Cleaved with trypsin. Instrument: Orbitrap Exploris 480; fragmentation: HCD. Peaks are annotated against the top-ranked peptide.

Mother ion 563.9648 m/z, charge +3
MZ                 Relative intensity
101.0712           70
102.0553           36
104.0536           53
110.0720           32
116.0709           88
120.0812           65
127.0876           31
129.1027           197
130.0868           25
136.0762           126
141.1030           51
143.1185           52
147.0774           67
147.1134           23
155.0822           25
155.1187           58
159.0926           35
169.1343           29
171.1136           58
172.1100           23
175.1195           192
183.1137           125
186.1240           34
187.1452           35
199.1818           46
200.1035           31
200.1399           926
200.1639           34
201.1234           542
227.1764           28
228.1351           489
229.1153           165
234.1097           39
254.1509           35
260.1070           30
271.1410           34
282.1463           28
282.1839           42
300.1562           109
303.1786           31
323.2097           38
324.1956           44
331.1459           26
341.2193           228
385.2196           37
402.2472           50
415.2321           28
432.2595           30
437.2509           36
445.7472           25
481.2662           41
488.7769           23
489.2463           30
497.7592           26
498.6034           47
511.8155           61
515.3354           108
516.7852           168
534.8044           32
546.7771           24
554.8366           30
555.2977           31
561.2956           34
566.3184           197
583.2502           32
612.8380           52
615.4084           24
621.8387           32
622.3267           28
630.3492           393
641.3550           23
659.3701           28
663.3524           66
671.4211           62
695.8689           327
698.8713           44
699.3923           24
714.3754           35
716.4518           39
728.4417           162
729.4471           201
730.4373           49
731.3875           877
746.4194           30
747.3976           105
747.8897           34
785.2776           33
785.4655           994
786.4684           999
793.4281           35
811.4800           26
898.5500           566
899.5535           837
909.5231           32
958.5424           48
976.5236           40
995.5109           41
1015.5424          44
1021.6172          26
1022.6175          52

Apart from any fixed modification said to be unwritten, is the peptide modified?
No modifications to list.

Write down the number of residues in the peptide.
The peptide has 15 residues.

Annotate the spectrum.
175.1195: y1 +R
437.2509: y3 +YV
663.3524: y5 +PE
445.7472: y7++ +AR
481.2662: y8++ +A
516.7852: y9++ +A
566.3184: y10++ +V
630.3492: y11++ +Q
695.8689: y12++ +M
731.3875: y13++ +A
300.1562: b3 +DIA
1015.5424: y9-NH3
621.8387: y11-NH3++
282.1463: b3-H2O
201.1234: a2
331.1459: internal AMQ
101.0712: imm(Q)
102.0553: imm(E)
104.0536: imm(M)
136.0762: imm(Y)

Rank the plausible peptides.
1) DIAMQVAAARPEYVR - confident

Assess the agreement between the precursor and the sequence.
By calculation the m/z is 563.9629, which means an error of +3.4 ppm.

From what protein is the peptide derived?
Elongation factor Ts (tsf, A0A1M6B2X9, Desulfofundulus thermosubterraneus), residues 97 to 111.

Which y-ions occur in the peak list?
y1, y3, y5, y7, y8, y9, y10, y11, y12 and y13.